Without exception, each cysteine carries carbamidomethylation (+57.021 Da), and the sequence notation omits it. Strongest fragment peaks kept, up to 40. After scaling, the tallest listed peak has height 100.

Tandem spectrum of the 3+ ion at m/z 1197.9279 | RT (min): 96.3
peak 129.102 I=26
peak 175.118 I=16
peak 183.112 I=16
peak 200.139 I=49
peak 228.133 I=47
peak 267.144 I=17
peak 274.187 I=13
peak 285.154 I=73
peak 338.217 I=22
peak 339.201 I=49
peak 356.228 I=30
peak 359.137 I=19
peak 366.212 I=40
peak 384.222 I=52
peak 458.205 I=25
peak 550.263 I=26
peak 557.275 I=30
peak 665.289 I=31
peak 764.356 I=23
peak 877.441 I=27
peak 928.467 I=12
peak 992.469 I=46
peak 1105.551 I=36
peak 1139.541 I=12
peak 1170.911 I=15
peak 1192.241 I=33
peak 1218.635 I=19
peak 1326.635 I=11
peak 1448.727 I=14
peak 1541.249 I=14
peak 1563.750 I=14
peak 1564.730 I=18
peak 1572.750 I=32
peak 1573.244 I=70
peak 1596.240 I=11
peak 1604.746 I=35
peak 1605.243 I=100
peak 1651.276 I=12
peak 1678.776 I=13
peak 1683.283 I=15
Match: QVGVPNM(+15.99)VVFLNKEDQVDDTELLDLVDM(+15.99)EVR
Est. probability: 99%
Modifications: oxidation on M7 and oxidation on M28
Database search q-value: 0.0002
Precursor neutral mass: 3590.762 Da
Annotated peaks:
285.154,b3
384.222,b4
200.139,a2
228.133,b2
992.469,y8
366.212,b4-H2O
1105.551,y9
1192.241,precursor-NH3^3
665.289,y5
356.228,a4
557.275,internal PNM(+15.99)VV
877.441,y7
550.263,y4
458.205,internal VPNM(+15.99)
764.356,y6
359.137,internal PNM(+15.99)
1218.635,y10
267.144,b3-H2O
175.118,y1
1563.750,y13
1448.727,y12
274.187,y2
1678.776,y14
928.467,y8-CH4SO
1651.276,b29-NH3^2
1139.541,y19^2
1326.635,y22^2
1596.240,y27-NH3^2

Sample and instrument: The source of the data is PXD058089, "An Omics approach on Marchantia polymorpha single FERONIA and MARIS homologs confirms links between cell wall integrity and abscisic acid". Source organism: Marchantia polymorpha. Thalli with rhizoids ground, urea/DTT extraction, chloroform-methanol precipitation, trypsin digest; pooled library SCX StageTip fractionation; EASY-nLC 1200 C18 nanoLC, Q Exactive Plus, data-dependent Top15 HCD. Conditions of this sample: run type: fraction series; material: thallus with rhizoids; pooled conditions: Tak-1, Tak-2, Mpfer-1, Mpmri-1; extract: strong cation exchange fractionation; fraction: SCX fraction 8. Digested with trypsin. Measured on Q Exactive Plus (HCD).